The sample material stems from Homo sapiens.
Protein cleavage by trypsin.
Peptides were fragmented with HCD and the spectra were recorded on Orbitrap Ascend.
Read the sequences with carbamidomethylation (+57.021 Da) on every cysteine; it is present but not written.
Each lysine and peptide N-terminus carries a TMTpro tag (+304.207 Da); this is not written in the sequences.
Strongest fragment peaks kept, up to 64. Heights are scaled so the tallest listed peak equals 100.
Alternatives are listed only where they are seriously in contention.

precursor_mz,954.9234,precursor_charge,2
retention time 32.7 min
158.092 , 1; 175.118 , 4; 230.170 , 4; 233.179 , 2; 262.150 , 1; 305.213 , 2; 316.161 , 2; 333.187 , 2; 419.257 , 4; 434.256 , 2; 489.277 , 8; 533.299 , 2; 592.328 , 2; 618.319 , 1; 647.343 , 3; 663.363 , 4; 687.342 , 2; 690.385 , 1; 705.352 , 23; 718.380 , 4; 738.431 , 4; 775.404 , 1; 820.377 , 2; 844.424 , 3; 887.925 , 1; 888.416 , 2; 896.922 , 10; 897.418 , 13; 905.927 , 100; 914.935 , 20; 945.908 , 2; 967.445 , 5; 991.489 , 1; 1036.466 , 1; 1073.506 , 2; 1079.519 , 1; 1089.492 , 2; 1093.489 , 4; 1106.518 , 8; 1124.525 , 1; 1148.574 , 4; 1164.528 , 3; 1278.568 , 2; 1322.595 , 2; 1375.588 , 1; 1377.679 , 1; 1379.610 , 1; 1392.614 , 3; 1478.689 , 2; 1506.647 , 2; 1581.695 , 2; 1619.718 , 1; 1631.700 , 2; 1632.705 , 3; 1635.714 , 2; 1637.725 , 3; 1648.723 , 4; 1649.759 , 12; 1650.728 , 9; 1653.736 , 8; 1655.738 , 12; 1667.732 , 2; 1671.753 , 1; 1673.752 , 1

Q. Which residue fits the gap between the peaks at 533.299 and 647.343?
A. The peaks are 114.044 apart, matching asparagine (N) with residue mass 114.043.

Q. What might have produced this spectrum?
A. NNNAGS[+79.9663]FDSEGVASR
Conf.: 0.99
Other candidates: none close

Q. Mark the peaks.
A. 158.09 (y1-NH3) | 175.12 (y1) | 262.15 (y2) | 305.21 (intact tag) | 316.16 (y3-NH3) | 333.19 (y3) | 419.26 (b1) | 489.28 (y5) | 533.30 (b2) | 618.32 (y6) | 647.34 (b3) | 687.34 (y7-H2O) | 690.39 (a4) | 705.35 (y7) | 718.38 (b4) | 775.40 (b5) | 820.38 (y8) | 844.42 (b6-H3PO4) | 905.93 (precursor-H3PO4(2+)) | 945.91 (precursor-H2O(2+)) | 967.45 (y9) | 991.49 (b7-H3PO4) | 1036.47 (y10-H3PO4) | 1093.49 (y11-H3PO4) | 1106.52 (b8-H3PO4) | 1164.53 (y12-H3PO4) | 1278.57 (y13-H3PO4) | 1322.60 (b10-H3PO4) | 1379.61 (b11-H3PO4) | 1392.61 (y14-H3PO4) | 1478.69 (b12-H3PO4)